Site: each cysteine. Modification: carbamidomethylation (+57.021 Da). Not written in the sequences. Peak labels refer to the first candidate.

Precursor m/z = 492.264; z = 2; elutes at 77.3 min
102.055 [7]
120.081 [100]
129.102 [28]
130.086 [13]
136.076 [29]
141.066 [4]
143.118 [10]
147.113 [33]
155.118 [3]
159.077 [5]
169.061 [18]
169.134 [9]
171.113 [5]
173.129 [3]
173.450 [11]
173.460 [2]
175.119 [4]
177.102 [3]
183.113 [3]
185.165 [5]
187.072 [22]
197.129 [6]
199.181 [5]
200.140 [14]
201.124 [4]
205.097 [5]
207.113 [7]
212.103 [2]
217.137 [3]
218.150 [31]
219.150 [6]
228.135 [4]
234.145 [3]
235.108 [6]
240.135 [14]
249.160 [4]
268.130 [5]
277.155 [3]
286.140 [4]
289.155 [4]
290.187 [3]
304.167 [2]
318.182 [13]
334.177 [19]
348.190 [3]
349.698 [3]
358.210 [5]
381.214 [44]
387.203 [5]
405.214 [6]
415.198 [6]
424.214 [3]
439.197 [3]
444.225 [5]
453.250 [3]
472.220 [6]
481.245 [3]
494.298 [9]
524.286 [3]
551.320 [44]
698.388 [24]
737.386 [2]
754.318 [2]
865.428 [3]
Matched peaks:
ion	m/z
a1	102.055
Imm-F	120.081
y1-H2O	129.102
y1-NH3	130.086
Imm-Y	136.076
internal-GI-CO	143.118
y1	147.113
a2	159.077
b2-H2O	169.061
internal-GI	171.113
internal-FG-CO	177.102
b2	187.072
y2-H2O	200.140
y2-NH3	201.124
internal-FG	205.097
internal-YA-CO	207.113
y2	218.150
internal-YA	235.108
internal-IY-CO	249.160
b3-H2O	268.130
internal-IY	277.155
b3	286.140
internal-GVF	304.167
internal-FGI	318.182
internal-GIY	334.177
internal-IYA	348.190
y6++	349.698
y3	381.214
internal-GIYA	405.214
b4-H2O	415.198
b5-H2O	472.220
internal-FGIY	481.245
y4	494.298
y5	551.320
y6	698.388
Call: EGVFGIYAK
Confidence: confident, 99%
Elemental formula: C47H70N10O13
Calculated monoisotopic mass: 982.5124 Da
Share of listed intensity explained: 81%
Protein match: Autotransporter beta-domain protein (HMPREF0397_1283, D5RDJ8)
Residues: 1143-1151
Protein's organism: Fusobacterium nucleatum
Order taken from the database: E1-G2

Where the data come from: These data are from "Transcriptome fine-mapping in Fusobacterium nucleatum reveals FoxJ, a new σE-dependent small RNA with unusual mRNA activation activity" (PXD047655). The biological source of the sample is Fusobacterium nucleatum subsp. nucleatum ATCC 23726. The sample: strain: ATCC 23726; material: cells; genome: NZ_CP028109.1. Digestion: trypsin. The fragmentation method was HCD, and the measurements were made on Orbitrap Fusion.